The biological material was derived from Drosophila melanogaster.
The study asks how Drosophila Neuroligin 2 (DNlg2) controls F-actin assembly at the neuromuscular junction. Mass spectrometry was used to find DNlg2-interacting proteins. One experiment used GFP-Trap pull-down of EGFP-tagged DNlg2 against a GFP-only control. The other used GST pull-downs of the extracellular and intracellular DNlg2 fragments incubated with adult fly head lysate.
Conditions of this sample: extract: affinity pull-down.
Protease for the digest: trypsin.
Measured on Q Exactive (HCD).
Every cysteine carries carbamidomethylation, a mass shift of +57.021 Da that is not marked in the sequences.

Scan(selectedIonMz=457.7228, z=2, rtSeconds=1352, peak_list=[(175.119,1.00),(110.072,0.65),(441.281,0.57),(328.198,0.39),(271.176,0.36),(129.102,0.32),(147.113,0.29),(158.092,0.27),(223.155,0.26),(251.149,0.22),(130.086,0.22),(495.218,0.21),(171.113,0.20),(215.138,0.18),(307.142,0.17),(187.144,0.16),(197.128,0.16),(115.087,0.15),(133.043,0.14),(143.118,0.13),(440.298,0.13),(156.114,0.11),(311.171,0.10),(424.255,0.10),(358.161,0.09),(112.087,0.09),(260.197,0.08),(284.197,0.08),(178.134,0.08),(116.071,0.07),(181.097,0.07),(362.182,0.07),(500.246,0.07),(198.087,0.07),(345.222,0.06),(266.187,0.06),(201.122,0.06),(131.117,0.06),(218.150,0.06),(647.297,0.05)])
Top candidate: HLEDICK [confident, 98%]
Formula: C38H63N11O13S | Monoisotopic mass: 913.4328 Da | Mass error: -1.9 ppm | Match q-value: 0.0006 | Taxon: Drosophila melanogaster | Neutral mass: 913.431 Da | Order not fixed by the main ion series: H1-L2, E3-D4
Explained peaks:
  110.07 H immonium
  129.10 y1-H2O
  130.09 y1-NH3
  133.04 C(cam) immonium
  147.11 y1
  223.16 a2
  251.15 b2
  307.14 y2
  358.16 internal-LED
  362.18 b3-H2O
  495.22 b4